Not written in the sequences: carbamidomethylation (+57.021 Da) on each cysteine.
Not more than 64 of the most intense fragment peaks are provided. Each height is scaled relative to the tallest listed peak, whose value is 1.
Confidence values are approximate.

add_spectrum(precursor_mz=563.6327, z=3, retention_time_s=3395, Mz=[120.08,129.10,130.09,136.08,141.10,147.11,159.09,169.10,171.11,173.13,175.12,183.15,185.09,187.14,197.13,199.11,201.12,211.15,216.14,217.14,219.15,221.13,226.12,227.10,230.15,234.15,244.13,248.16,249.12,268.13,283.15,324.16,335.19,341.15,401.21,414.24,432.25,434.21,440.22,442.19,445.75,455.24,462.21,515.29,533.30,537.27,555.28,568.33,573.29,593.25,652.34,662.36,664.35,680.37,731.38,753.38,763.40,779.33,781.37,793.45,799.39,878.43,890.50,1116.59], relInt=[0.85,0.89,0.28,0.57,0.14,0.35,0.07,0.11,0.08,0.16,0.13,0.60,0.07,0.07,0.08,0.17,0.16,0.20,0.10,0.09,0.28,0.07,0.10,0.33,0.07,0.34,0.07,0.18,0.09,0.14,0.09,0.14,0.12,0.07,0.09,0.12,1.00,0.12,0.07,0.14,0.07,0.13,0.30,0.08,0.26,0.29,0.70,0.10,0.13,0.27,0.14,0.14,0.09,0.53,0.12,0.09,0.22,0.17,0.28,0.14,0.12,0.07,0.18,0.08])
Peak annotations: y1 +K at 147.11, y2 +T at 248.16, y3 +S at 335.19, y4 +P at 432.25, y5 +T at 533.30, y6 +F at 680.37, y7 +I at 793.45, y8 +P at 890.50, y8^2 at 445.75, y10 +PE at 1116.59, b5 at 573.29, b7 +PE at 799.39, y1-18 at 129.10, y1-17 at 130.09, y2-18 at 230.15, y4-18 at 414.24, y5-18 at 515.29, y6-18 at 662.36, b4-18 at 442.19, b5-18 at 555.28, b6-18 at 652.34, b7-18 at 781.37, b8-18 at 878.43, internal TP-28 at 171.11, internal LP-28 at 183.15, internal PS at 185.09, internal TP at 199.11, internal LP at 211.15, internal DK-28 at 216.14, internal FT-28 at 221.13, internal PE at 227.10, internal DK at 244.13, internal FT at 249.12, internal PEP at 324.16, immonium F at 120.08
Candidates:
#1 ESDKLPEPIFTPSTK [99%]
Modified residues: none | Elemental formula: C76H121N17O26 | Explained intensity: 66% | Bonds covered: 9 of 14 | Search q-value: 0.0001 | Species: Kuenenia stuttgartiensis | Neutral mass: 1687.876 Da | Order not shown by the fragments: E1-L5, P6-E7

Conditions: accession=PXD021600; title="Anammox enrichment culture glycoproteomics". The study covers Candidatus Kuenenia stuttgartensis and Candidatus Brocadia sapporoensis. Sample conditions: material: enrichment culture biomass. Digestion of the proteins employed trypsin. Instrument and fragmentation method: Q Exactive, HCD.